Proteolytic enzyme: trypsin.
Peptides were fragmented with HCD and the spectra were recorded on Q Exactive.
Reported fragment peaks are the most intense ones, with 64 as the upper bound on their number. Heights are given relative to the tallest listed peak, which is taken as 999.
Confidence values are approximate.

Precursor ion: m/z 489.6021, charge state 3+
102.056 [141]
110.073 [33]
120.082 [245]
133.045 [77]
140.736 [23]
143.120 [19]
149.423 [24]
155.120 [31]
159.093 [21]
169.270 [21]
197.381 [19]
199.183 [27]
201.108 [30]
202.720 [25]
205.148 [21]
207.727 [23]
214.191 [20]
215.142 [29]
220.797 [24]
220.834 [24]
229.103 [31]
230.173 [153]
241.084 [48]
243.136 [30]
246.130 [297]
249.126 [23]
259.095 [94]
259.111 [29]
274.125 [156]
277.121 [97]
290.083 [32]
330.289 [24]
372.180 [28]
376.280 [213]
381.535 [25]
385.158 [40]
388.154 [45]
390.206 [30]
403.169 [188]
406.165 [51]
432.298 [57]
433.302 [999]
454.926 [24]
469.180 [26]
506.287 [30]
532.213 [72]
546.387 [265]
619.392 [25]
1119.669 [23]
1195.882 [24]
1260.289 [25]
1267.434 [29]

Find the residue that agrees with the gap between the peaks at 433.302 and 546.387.
That is a gap of 113.085, so it matches leucine or isoleucine (L/I) (residue mass 113.084).

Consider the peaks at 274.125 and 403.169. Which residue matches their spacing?
The match is glutamate (E): gap 129.044, residue mass 129.043.

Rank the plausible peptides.
C(+57.02)LEEFELLGK(+229.16) (prob. 0.99)

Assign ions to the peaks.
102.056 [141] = imm(E)
110.073 [33] = ?
120.082 [245] = imm(F)
133.045 [77] = a1
140.736 [23] = ?
143.120 [19] = ?
149.423 [24] = ?
155.120 [31] = ?
159.093 [21] = ?
169.270 [21] = ?
197.381 [19] = ?
199.183 [27] = ?
201.108 [30] = ?
202.720 [25] = ?
205.148 [21] = ?
207.727 [23] = ?
214.191 [20] = ?
215.142 [29] = int(LE-CO)
220.797 [24] = ?
220.834 [24] = ?
229.103 [31] = ?
230.173 [153] = whole tag
241.084 [48] = int(EE-H2O)
243.136 [30] = int(LE)
246.130 [297] = a2
249.126 [23] = int(EF-CO)
259.095 [94] = int(EE)
259.111 [29] = int(EF-H2O)
274.125 [156] = b2
277.121 [97] = int(EF)
290.083 [32] = ?
330.289 [24] = ?
372.180 [28] = int(LEE)
376.280 [213] = y1
381.535 [25] = ?
385.158 [40] = b3-H2O
388.154 [45] = int(EEF-H2O)
390.206 [30] = int(FEL)
403.169 [188] = b3
406.165 [51] = int(EEF)
432.298 [57] = ?
433.302 [999] = y2
454.926 [24] = ?
469.180 [26] = ?
506.287 [30] = ?
532.213 [72] = b4
546.387 [265] = y3
619.392 [25] = ?
1119.669 [23] = ?
1195.882 [24] = ?
1260.289 [25] = ?
1267.434 [29] = ?